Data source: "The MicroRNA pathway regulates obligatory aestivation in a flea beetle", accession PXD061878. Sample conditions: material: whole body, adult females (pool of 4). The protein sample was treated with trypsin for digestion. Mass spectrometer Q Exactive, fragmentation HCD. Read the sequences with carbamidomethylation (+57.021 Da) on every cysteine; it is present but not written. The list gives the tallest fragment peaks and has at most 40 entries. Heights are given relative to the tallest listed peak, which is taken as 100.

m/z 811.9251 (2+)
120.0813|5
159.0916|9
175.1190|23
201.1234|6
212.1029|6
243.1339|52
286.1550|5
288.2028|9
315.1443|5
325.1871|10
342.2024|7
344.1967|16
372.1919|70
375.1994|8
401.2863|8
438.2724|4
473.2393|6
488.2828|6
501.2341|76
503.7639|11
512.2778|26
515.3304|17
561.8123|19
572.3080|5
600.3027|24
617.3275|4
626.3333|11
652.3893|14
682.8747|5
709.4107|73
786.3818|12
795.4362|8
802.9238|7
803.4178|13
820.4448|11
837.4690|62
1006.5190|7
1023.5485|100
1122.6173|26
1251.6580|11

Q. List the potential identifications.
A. [Gln->pyro-Glu]-QFLEVWQGHNLIR, probability 0.99

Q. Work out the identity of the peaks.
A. y1 = 175.12, y2 = 288.20, y3 = 401.29, y4 = 515.33, y5 = 652.39, y6 = 709.41, y7 = 837.47, y8 = 1023.55, y8++ = 512.28, y9 = 1122.62, y9++ = 561.81, y10 = 1251.66, y10++ = 626.33, y11++ = 682.87, b3 = 372.19, b4 = 501.23, b5 = 600.30, b6 = 786.38, y7-NH3 = 820.44, y8-NH3 = 1006.52, y8-NH3++ = 503.76, y10-H2O++ = 617.33, a3 = 344.20, a4 = 473.24, a5 = 572.31, parent-H2O++ = 802.92, parent-NH3++ = 803.42, internal LE = 243.13, internal VW = 286.16, internal WQ = 315.14, internal LEV = 342.20, imm. F = 120.08, imm. W = 159.09